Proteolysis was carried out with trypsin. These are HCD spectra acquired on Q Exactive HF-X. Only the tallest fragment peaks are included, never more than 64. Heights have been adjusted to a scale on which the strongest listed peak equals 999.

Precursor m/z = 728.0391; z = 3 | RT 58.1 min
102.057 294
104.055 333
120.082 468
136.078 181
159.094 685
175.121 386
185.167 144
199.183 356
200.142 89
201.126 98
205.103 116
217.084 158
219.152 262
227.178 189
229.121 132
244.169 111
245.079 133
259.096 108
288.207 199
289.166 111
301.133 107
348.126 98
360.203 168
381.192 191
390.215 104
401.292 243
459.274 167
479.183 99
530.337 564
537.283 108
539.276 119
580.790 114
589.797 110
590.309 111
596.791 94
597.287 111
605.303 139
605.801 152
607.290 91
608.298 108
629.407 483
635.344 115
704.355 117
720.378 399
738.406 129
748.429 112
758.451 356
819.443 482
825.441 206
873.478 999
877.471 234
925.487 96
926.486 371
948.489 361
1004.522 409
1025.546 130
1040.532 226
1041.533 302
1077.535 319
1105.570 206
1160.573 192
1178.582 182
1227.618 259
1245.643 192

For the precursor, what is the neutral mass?
2181.095 Da [(m/z − 1.00728) × 3].

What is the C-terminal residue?
Arginine, symbol R.

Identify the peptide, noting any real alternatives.
ATAHPEIVEETMDEVELLR, 99%

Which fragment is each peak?
175.121 -> y1, 288.207 -> y2, 401.292 -> y3, 530.337 -> y4, 629.407 -> y5, 758.451 -> y6, 873.478 -> y7, 1004.522 -> y8, 1105.570 -> y9, 704.355 -> y18+++, 381.192 -> b4, 607.290 -> b6, 720.378 -> b7, 819.443 -> b8, 948.489 -> b9, 1077.535 -> b10, 539.276 -> b10++, 1178.582 -> b11, 589.797 -> b11++, 1160.573 -> b11-H2O, 580.790 -> b11-H2O++, 199.183 -> internal LL-CO, 201.126 -> internal VE-CO, 227.178 -> internal LL, 229.121 -> internal VE, 245.079 -> internal DE, 259.096 -> internal EE, 348.126 -> internal TMD, 102.057 -> imm. E, 104.055 -> imm. M
Apparently also in the isolation window: TDFDVELTSAGTAK, 2+, precursor 727.86. Ions: 217.084 -> b2, 479.183 -> b4, 635.344 -> y7, 748.429 -> y8, 877.471 -> y9